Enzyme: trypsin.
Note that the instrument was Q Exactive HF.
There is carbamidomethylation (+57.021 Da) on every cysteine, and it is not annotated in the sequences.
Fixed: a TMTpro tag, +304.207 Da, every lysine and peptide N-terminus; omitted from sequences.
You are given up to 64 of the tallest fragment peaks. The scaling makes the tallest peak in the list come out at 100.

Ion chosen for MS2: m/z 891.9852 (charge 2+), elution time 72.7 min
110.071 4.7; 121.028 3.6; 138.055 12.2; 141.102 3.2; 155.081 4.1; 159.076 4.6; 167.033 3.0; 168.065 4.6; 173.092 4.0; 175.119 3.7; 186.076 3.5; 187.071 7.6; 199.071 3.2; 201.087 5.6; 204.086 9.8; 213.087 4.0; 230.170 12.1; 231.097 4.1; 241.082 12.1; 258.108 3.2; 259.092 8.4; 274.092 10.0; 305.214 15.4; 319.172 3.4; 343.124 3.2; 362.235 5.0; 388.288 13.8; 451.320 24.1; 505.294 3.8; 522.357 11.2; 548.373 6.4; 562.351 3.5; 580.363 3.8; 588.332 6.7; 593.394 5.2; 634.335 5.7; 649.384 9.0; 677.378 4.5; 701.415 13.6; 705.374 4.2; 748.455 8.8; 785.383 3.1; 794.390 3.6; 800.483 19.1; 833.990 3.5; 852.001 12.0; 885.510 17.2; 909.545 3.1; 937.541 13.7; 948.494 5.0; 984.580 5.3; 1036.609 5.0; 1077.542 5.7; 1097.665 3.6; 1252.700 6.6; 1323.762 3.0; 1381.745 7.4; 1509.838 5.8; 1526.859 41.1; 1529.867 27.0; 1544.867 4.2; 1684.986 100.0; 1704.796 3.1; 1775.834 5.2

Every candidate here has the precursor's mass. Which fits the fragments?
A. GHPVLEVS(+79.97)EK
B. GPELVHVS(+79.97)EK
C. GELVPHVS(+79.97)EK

B
Matching b and y ions: 5 for A, 8 for B and 6 for C.

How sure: 99%
Marked peaks:
y(1)	451.320
y(2)	580.363
b(1)	362.235
b(3)	588.332
b(4)	701.415
b(5)	800.483
b(6)	937.541
b(7)	1036.609
y(2)-H2O	562.351
y(3)-H3PO4	649.384
y(4)-H3PO4	748.455
y(5)-H3PO4	885.510
y(6)-H3PO4	984.580
y(7)-H3PO4	1097.665
y(9)-H3PO4	1323.762
a(6)	909.545
H immonium	110.071
intact tag	305.214